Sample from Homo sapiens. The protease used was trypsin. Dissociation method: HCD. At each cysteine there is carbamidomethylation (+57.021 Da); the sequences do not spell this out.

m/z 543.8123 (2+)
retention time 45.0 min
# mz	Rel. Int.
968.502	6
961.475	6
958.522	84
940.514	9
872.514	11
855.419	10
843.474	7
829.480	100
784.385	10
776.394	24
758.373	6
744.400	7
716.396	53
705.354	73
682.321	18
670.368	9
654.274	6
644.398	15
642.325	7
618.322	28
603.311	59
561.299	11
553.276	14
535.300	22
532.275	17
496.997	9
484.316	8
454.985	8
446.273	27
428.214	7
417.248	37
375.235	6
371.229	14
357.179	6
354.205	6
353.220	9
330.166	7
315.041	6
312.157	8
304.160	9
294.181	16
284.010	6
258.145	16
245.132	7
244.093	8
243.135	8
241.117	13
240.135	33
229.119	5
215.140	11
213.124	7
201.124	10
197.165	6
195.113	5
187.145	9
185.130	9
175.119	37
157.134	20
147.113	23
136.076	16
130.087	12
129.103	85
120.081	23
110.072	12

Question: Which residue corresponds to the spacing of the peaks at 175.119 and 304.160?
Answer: The gap comes to 129.041. The residue that fits is glutamate (E), residue mass 129.043.

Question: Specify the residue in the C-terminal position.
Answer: R, arginine.

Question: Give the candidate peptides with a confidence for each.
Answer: KELLADLER, confident, 99%

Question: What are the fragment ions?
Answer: 175.119 (y1), 201.124 (int(DL-CO)), 215.140 (int(EL-CO)), 229.119 (int(DL)), 240.135 (b2-H2O), 241.117 (b2-NH3), 243.135 (int(EL)), 258.145 (b2), 304.160 (y2), 353.220 (b3-H2O), 354.205 (b3-NH3), 371.229 (b3), 417.248 (y3), 484.316 (b4), 532.275 (y4), 535.300 (precursor-NH3++), 603.311 (y5), 716.396 (y6), 829.480 (y7), 940.514 (y8-H2O), 958.522 (y8)
Looks chimeric with: ALQDLENAASGDATVR (3+), giving 185.130 (b2), 375.235 (y3), 428.214 (b4), 446.273 (y4), 561.299 (y5), 618.322 (y6), 705.354 (y7), 776.394 (y8), 784.385 (b7), 855.419 (b8), 961.475 (y10)